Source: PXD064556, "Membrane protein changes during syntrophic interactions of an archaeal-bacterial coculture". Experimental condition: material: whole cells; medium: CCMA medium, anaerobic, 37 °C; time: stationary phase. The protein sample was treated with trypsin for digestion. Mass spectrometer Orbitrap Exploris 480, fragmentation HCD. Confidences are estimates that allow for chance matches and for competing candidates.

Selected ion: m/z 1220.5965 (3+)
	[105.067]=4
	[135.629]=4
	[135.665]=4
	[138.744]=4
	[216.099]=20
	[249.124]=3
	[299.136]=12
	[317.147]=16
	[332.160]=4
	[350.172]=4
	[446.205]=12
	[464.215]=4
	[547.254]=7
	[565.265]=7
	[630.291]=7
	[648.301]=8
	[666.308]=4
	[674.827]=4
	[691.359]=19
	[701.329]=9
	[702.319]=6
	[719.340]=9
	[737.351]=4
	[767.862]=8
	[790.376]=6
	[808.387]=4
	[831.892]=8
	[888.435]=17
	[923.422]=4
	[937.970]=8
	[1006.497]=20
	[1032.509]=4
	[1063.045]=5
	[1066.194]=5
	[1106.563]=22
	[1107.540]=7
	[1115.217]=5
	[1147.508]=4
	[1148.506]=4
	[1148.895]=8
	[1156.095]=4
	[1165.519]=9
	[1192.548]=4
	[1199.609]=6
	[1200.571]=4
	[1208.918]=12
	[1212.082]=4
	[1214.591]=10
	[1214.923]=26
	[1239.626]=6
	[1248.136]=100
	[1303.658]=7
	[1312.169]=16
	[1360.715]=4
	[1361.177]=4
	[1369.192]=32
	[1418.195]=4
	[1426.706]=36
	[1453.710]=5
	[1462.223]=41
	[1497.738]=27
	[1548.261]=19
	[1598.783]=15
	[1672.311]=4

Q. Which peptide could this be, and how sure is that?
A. SQTFTTAADNQPSVSIHVLQGERPMASDNMTLGR (high)

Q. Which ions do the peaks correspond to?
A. 216.099 [b2], 249.124 [int TF], 299.136 [b3-18], 317.147 [b3], 332.160 [int TFT-18], 350.172 [int TFT], 446.205 [b4-18], 464.215 [b4], 547.254 [b5-18], 565.265 [b5], 648.301 [b6-18], 666.308 [b6], 674.827 [y12^2], 691.359 [y6], 719.340 [b7-18], 737.351 [b7], 767.862 [y14^2], 790.376 [b8-18], 808.387 [b8], 831.892 [y15^2], 888.435 [y16^2], 923.422 [b9], 937.970 [y17^2], 1006.497 [y18^2], 1063.045 [y19^2], 1106.563 [y20^2], 1115.217 [y31^3], 1147.508 [b11-18], 1148.506 [b11-18 iso1], 1148.895 [y32^3], 1156.095 [y21^2], 1165.519 [b11], 1192.548 [y11], 1199.609 [y22^2], 1214.591 [prec-18^3], 1214.923 [prec-17^3], 1239.626 [y23-17^2], 1248.136 [y23^2], 1303.658 [y24-17^2], 1312.169 [y24^2], 1369.192 [y25^2], 1418.195 [y26-17^2], 1426.706 [y26^2], 1453.710 [y27-17^2], 1462.223 [y27^2], 1497.738 [y28^2], 1548.261 [y29^2], 1598.783 [y30^2], 1672.311 [y31^2]